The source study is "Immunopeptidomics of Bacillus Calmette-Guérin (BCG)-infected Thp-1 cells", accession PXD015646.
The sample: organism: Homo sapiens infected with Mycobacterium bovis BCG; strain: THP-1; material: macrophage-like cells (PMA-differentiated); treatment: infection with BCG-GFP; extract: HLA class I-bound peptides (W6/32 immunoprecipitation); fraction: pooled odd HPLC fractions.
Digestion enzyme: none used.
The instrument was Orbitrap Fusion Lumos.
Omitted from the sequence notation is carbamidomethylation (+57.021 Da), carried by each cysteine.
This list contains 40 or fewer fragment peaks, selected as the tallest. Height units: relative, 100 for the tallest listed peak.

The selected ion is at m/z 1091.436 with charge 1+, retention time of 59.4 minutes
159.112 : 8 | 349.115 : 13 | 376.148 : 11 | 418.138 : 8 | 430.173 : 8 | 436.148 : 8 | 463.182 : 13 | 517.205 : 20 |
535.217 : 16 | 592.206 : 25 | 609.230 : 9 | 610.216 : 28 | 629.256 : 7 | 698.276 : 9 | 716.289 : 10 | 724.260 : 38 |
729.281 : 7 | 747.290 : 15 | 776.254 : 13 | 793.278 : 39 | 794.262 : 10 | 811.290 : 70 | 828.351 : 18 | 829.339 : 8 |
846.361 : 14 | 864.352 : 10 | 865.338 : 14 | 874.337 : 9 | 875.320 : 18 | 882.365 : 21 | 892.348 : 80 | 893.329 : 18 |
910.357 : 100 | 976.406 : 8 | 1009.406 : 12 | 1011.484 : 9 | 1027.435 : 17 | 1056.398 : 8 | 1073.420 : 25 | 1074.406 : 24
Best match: DPYSM(ox)NSVY
Match probability: 99%
PTMs: oxidation on M5 | Matched intensity: 77% | Bond coverage: 7 of 8 | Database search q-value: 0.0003
Fragment annotation:
159.112 : 8 (n/a) | 349.115 : 13 (int. SM(ox)N) | 376.148 : 11 (b3) | 418.138 : 8 (n/a) | 430.173 : 8 (n/a) | 436.148 : 8 (int. SM(ox)NS) | 463.182 : 13 (b4) | 517.205 : 20 (n/a) |
535.217 : 16 (n/a) | 592.206 : 25 (b5-H2O) | 609.230 : 9 (int. PYSM(ox)N) | 610.216 : 28 (b5) | 629.256 : 7 (y5) | 698.276 : 9 (y6-H2O) | 716.289 : 10 (y6) | 724.260 : 38 (b6) |
729.281 : 7 (n/a) | 747.290 : 15 (b7-CH4SO) | 776.254 : 13 (n/a) | 793.278 : 39 (b7-H2O) | 794.262 : 10 (b7-NH3) | 811.290 : 70 (b7) | 828.351 : 18 (n/a) | 829.339 : 8 (n/a) |
846.361 : 14 (b8-CH4SO) | 864.352 : 10 (n/a) | 865.338 : 14 (n/a) | 874.337 : 9 (n/a) | 875.320 : 18 (n/a) | 882.365 : 21 (a8) | 892.348 : 80 (b8-H2O) | 893.329 : 18 (b8-NH3) |
910.357 : 100 (b8) | 976.406 : 8 (y8) | 1009.406 : 12 (n/a) | 1011.484 : 9 (n/a) | 1027.435 : 17 (precursor-CH4SO) | 1056.398 : 8 (n/a) | 1073.420 : 25 (precursor-H2O) | 1074.406 : 24 (precursor-NH3)